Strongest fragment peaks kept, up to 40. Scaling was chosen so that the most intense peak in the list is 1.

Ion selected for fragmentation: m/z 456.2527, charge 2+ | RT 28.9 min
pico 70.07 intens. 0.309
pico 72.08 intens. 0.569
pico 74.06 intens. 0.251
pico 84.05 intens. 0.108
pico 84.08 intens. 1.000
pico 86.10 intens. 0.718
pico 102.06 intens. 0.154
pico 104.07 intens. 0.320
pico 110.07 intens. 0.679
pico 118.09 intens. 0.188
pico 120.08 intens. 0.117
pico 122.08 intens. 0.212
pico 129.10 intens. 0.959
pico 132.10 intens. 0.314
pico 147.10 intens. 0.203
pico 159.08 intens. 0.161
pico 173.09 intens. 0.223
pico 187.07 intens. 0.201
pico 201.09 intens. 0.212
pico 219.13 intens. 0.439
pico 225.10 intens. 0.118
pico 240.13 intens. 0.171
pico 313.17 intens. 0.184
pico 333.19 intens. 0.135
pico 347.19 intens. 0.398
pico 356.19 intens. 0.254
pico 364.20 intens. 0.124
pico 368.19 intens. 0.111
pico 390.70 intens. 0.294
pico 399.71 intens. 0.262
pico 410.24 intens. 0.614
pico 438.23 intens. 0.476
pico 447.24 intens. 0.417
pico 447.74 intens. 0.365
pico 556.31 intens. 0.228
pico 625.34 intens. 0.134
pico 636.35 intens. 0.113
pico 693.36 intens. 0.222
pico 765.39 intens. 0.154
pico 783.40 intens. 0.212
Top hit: KEQGIHSL
Chance of being right: 99%
Formula: C39H66N12O13
Calculated monoisotopic mass: 910.4872 Da
Error: +4.0 ppm
Matched intensity: 53%
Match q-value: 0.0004
Taxon: Homo sapiens
Observed mass: 910.491 Da
Labelled peaks: 84.05: imm. E-H2O, 84.08: imm. K-NH3, 86.10: imm. L/I, 102.06: imm. E, 110.07: imm. H, 132.10: y(1), 219.13: y(2), 225.10: HS internal, 240.13: b(2)-H2O, 347.19: b(6) 2+, 356.19: y(3), 368.19: b(3)-H2O, 390.70: b(7) 2+, 447.24: parent-H2O 2+, 447.74: parent-NH3 2+, 556.31: b(5), 636.35: y(6)-H2O, 693.36: b(6), 765.39: y(7)-H2O, 783.40: y(7)

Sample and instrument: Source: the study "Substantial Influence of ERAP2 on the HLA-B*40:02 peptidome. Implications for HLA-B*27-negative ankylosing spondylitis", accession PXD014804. In terms of species, the sample is from Homo sapiens. Experimental condition: strain: HMy2.C1R transfected with HLA-B*40:02; material: B lymphoblastoid cells; extract: HLA class I-bound peptides (W6/32 immunoaffinity, acid elution). The peptides were analyzed without enzymatic digestion. Instrument and fragmentation method: Q Exactive, HCD.